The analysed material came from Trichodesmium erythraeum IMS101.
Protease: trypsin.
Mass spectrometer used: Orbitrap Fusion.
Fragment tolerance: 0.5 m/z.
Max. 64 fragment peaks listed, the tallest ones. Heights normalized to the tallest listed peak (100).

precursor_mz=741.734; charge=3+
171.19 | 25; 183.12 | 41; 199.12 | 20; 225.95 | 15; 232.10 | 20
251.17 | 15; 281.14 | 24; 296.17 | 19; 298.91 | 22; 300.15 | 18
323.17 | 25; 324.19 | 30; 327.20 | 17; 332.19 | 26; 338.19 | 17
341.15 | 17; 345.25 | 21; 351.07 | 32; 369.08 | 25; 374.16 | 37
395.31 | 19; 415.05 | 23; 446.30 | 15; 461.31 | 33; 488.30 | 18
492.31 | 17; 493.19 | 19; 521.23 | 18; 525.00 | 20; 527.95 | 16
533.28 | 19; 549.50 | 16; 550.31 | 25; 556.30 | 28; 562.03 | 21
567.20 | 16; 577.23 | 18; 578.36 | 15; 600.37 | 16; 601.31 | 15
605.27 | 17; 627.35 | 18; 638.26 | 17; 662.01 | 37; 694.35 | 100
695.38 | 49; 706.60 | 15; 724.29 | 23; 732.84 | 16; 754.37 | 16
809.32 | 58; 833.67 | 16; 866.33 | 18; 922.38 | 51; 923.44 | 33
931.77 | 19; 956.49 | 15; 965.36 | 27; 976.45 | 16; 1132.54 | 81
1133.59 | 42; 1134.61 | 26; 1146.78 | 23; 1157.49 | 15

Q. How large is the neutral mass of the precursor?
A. Mass (neutral) 2222.180 Da, computed as (m/z − 1.00728) × 3.

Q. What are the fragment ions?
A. 232.10 y2 +GR | 694.35 y6 | 809.32 y7 +D | 922.38 y8 +L | 1132.54 y10 +PL | 866.33 y15^2 | 332.19 b3 +IFA | 492.31 b4 +C[Carbamidomethyl] | 605.27 b5 +L | 577.23 a5 | 695.38 y6+i | 923.44 y8+i | 1133.59 y10+i

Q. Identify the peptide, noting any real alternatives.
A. IFAC[Carbamidomethyl]LPYLLPLLDGLEYGR
Match confidence: 99%
Close rivals: none in contention

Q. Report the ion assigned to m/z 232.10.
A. The annotation at m/z 232.10 is y2, which stands for the last 2 residues (GR), charge 1+.

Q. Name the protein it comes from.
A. Tic20 family protein (Tery_3886, Q10XV1), residues 13 to 31.